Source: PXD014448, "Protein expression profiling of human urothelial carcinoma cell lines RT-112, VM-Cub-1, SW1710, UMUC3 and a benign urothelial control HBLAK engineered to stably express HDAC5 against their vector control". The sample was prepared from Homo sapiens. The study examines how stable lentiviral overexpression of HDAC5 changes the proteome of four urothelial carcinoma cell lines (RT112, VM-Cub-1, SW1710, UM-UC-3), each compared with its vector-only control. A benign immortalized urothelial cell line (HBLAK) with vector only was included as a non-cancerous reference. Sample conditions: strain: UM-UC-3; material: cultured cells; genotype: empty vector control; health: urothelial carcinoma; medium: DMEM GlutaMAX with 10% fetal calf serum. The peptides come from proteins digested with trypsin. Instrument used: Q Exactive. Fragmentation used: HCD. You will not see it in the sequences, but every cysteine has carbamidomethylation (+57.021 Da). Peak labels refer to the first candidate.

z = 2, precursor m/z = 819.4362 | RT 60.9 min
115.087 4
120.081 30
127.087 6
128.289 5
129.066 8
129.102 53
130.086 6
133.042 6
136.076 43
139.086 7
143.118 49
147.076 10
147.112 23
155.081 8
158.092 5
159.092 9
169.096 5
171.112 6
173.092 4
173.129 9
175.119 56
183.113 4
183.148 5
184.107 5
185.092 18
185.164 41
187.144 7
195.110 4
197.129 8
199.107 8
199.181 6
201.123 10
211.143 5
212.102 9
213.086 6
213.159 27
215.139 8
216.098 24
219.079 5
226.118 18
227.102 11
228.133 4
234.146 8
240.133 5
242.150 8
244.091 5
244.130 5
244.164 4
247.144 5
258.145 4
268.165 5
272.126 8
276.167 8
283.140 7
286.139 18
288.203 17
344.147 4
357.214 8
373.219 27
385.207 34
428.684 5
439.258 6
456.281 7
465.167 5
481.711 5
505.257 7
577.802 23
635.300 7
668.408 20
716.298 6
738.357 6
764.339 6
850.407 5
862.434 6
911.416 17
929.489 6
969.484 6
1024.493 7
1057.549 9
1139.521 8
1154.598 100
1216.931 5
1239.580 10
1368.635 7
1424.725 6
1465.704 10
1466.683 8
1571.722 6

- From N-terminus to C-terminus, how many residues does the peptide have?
  Length: 16 residues.

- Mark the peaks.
  175.119 [y1 +R], 276.167 [y2 +T], 373.219 [y3 +P], 668.408 [y6 +PVV], 929.489 [y8 +CT], 1057.549 [y10 +GA], 1154.598 [y11 +P], 577.802 [y11^2], 213.159 [b2 +VL], 385.207 [b4 +GD], 158.092 [y1-NH3], 185.164 [a2], 357.214 [a4], 226.118 [int. PGA], 272.126 [int. GDV], 286.139 [int. LGD], 133.042 [imm(C(cam))]

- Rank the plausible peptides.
  1) VLGDVPGACTPVVPTR - 0.99

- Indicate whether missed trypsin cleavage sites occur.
  No missed sites.

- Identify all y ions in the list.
  y1, y2, y3, y6, y8, y10 and y11.

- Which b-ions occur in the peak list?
  b2 and b4.

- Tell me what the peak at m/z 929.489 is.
  The annotation at m/z 929.489 is y8, which stands for the last 8 residues (CTPVVPTR), charge 1+.